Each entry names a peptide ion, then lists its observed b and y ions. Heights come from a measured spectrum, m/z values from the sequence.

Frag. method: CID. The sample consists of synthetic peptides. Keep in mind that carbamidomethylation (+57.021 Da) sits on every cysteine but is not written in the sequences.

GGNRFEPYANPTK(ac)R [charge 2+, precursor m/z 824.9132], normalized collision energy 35
• 345.224 → 0.030 y2
• 385.194 → 0.150 b4
• 446.272 → 0.030 y3
• 496.733 → 0.020 b9^2
• 532.263 → 0.090 b5
• 543.325 → 0.240 y4
• 553.754 → 0.010 b10^2
• 559.285 → 0.010 y9^2
• 602.281 → 0.030 b11^2
• 632.820 → 0.160 y10^2
• 652.805 → 0.010 b12^2
• 657.368 → 0.120 y5
• 661.305 → 0.790 b6
• 710.870 → 0.020 y11^2
• 728.405 → 0.100 y6
• 737.857 → 0.020 b13^2
• 758.358 → 0.020 b7
• 796.402 → 0.040 y13^2
• 891.468 → 0.040 y7
• 921.421 → 0.050 b8
• 988.521 → 1.000 y8
• 992.458 → 0.120 b9
• 1106.501 → 0.260 b10
• 1117.564 → 0.090 y9
• 1264.632 → 0.100 y10
• 1304.602 → 0.070 b12
• 1474.707 → 0.030 b13

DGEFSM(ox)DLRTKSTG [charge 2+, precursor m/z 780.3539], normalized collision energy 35
• 302.098 → 0.070 b3
• 392.214 → 0.023 y4
• 449.167 → 0.047 b4
• 493.262 → 0.047 y5
• 536.199 → 0.047 b5
• 556.274 → 0.070 y10^2
• 629.808 → 0.326 y11^2
• 649.363 → 0.256 y6
• 683.234 → 0.116 b6
• 692.314 → 0.209 b12^2
• 694.330 → 0.047 y12^2
• 722.840 → 1.000 y13^2
• 742.838 → 0.140 b13^2
• 762.447 → 0.791 y7
• 798.261 → 0.070 b7
• 877.474 → 0.116 y8
• 911.345 → 0.047 b8
• 1024.509 → 0.047 y9
• 1067.446 → 0.163 b9
• 1111.541 → 0.140 y10
• 1168.494 → 0.093 b10
• 1258.610 → 0.023 y11
• 1296.589 → 0.047 b11

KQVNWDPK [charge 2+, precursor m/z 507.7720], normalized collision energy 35
• 244.166 → 0.500 y2
• 758.383 → 0.020 y6
• 771.378 → 1.000 b6
• 886.442 → 0.070 y7

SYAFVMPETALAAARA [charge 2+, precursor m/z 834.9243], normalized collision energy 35
• 246.156 → 0.010 y2
• 251.103 → 0.010 b2
• 317.193 → 0.020 y3
• 322.140 → 0.050 b3
• 388.230 → 0.050 y4
• 459.267 → 0.040 y5
• 469.208 → 0.060 b4
• 551.290 → 0.050 y11^2
• 568.277 → 0.130 b5
• 572.352 → 0.040 y6
• 643.389 → 0.030 y7
• 674.358 → 0.040 y13^2
• 699.317 → 0.260 b6
• 709.877 → 0.030 y14^2
• 744.436 → 0.040 y8
• 790.401 → 0.230 b15^2
• 791.408 → 0.200 y15^2
• 796.370 → 0.030 b7
• 873.479 → 0.020 y9
• 925.412 → 0.020 b8
• 970.532 → 1.000 y10
• 1026.460 → 0.020 b9
• 1097.497 → 0.020 b10
• 1101.572 → 0.590 y11
• 1200.641 → 0.160 y12
• 1210.581 → 0.030 b11
• 1281.618 → 0.040 b12
• 1347.709 → 0.030 y13
• 1352.656 → 0.030 b13
• 1423.693 → 0.020 b14

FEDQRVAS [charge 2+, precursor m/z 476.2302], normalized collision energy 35
• 177.087 → 0.070 y2
• 276.155 → 0.010 y3
• 277.118 → 0.350 b2
• 338.175 → 0.010 y6^2
• 388.190 → 0.130 b6^2
• 392.145 → 0.080 b3
• 402.696 → 0.040 y7^2
• 423.709 → 1.000 b7^2
• 432.257 → 0.080 y4
• 520.204 → 0.020 b4
• 560.315 → 0.100 y5
• 675.342 → 0.680 y6
• 676.305 → 0.280 b5
• 775.373 → 0.210 b6
• 804.385 → 0.040 y7
• 846.410 → 0.070 b7

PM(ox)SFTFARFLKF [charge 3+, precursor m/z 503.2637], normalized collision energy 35
• 166.086 → 0.160 y1
• 245.095 → 0.180 b2
• 294.181 → 0.060 y2
• 332.127 → 0.040 b3
• 355.721 → 0.060 y5^2
• 391.240 → 0.030 y6^2
• 407.265 → 0.070 y3
• 464.774 → 0.150 y7^2
• 477.729 → 0.160 b8^2
• 479.196 → 0.150 b4
• 515.298 → 0.040 y8^2
• 551.263 → 0.130 b9^2
• 580.244 → 0.070 b5
• 588.832 → 0.110 y9^2
• 607.805 → 0.460 b10^2
• 632.348 → 0.570 y10^2
• 671.852 → 1.000 b11^2
• 705.866 → 0.380 y11^2
• 710.435 → 0.050 y5
• 727.312 → 0.040 b6
• 781.472 → 0.040 y6
• 928.540 → 0.030 y7
• 954.450 → 0.010 b8
• 1101.519 → 0.020 b9
• 1214.603 → 0.050 b10

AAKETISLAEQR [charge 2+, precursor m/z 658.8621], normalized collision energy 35
• 271.176 → 0.070 b3
• 303.178 → 0.190 y2
• 352.190 → 0.010 y6^2
• 400.219 → 0.340 b4
• 432.220 → 0.200 y3
• 459.256 → 0.020 y8^2
• 501.267 → 0.150 b5
• 503.257 → 0.460 y4
• 507.777 → 0.030 b10^2
• 523.777 → 0.020 y9^2
• 571.806 → 0.040 b11^2
• 587.825 → 0.920 y10^2
• 614.351 → 0.470 b6
• 616.341 → 0.250 y5
• 623.344 → 0.130 y11^2
• 701.383 → 0.120 b7
• 703.373 → 1.000 y6
• 814.467 → 0.200 b8
• 816.457 → 0.470 y7
• 885.504 → 0.150 b9
• 917.505 → 0.910 y8
• 1014.547 → 0.180 b10
• 1046.548 → 0.710 y9
• 1142.605 → 0.080 b11